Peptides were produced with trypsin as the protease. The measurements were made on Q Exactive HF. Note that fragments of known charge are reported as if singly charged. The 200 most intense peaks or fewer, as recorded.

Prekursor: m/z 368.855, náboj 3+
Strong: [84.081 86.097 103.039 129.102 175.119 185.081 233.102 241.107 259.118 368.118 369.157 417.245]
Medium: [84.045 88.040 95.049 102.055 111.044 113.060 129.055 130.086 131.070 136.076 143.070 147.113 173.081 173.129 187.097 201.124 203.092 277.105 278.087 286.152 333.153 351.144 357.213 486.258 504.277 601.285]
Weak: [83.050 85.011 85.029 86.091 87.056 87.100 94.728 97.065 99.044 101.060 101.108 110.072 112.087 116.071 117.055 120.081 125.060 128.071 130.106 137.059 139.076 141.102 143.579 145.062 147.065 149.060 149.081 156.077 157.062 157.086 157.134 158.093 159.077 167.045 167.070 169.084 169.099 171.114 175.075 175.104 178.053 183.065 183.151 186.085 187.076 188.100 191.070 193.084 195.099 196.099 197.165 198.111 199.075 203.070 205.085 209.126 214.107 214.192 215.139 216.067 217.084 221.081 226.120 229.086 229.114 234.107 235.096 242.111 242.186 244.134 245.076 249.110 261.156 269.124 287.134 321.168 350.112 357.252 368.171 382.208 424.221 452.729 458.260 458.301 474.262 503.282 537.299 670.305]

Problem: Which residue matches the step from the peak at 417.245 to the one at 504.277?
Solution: A gap of 87.032 fits serine (S), residue mass 87.032.

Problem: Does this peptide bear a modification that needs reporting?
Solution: No modification to report.

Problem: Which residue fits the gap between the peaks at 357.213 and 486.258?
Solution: With a residue mass of 129.043, glutamate (E) matches the gap of 129.045.

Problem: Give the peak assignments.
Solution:
175.119  y(1) +R
417.245  y(3) +LE
209.126  y(3) 2+
504.277  y(4) +S
242.186  b(2) +KI
357.213  b(3) +D
486.258  b(4) +E
601.285  b(5) +D
158.093  y(1)-NH3
286.152  y(2)-H2O
287.134  y(2)-NH3
143.579  y(2)-H2O 2+
670.305  b(6)-H2O
101.108  a(1)
214.192  a(2)
458.260  a(4)
84.045  immonium E-H2O
84.081  immonium K-NH3
86.097  immonium L/I
88.040  immonium D
102.055  immonium E
112.087  immonium R-NH3
87.100  immonium L/I iso1

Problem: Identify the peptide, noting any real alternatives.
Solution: KIDEDSLER (0.99)

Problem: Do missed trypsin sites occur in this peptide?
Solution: 1 left uncut: after K1.